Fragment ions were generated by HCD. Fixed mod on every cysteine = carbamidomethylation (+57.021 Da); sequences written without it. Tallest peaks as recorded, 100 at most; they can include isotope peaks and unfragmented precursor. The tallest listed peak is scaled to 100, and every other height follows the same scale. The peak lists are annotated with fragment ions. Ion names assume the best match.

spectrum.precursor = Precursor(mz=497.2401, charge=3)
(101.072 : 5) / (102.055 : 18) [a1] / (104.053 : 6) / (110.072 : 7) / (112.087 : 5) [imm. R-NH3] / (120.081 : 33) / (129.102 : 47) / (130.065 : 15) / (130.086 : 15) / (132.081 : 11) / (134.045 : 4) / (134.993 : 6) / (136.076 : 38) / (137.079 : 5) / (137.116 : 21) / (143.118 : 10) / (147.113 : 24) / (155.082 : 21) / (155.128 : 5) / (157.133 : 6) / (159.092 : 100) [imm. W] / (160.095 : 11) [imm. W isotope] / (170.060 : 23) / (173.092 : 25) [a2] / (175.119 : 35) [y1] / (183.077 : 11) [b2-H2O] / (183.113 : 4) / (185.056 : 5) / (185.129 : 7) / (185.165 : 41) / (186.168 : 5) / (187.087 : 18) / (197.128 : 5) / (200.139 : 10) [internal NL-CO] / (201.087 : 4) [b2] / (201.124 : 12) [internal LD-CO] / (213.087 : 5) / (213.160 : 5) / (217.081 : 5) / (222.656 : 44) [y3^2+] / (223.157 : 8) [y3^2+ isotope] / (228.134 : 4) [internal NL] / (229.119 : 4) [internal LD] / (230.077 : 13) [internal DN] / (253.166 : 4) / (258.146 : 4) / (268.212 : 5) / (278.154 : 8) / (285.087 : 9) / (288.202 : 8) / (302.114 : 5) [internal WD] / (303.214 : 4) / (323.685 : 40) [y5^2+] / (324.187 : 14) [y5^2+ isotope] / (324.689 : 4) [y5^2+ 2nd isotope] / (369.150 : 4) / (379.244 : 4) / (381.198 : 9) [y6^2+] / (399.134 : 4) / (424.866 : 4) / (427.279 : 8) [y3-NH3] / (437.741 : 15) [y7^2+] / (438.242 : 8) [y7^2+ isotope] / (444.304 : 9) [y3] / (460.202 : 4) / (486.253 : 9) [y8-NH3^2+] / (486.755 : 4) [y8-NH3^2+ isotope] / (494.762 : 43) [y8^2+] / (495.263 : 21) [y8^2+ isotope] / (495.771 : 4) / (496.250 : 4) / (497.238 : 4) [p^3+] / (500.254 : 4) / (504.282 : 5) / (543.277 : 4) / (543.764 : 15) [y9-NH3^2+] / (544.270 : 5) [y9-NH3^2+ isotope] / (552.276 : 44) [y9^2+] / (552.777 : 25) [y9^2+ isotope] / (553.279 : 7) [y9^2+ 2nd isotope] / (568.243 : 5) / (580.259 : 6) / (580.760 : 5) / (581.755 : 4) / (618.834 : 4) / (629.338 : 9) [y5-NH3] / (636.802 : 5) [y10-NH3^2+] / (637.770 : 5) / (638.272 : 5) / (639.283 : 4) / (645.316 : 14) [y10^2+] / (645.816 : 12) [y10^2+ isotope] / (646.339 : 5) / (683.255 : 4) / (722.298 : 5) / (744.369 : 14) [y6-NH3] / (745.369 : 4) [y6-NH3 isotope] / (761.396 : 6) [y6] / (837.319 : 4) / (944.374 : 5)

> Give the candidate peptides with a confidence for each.
- EAWDNLDSDIRR - 99%

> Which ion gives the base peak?
What appears at m/z 159.092 is imm. W, namely the immonium ion of tryptophan.

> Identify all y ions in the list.
y1, y3, y5, y6, y7, y8, y9 and y10.

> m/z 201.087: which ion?
m/z 201.087 is assigned as b2, that is, the first 2 residues (EA), charge 1+.

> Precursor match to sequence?
Calculated m/z: 497.2392; error: +1.8 ppm.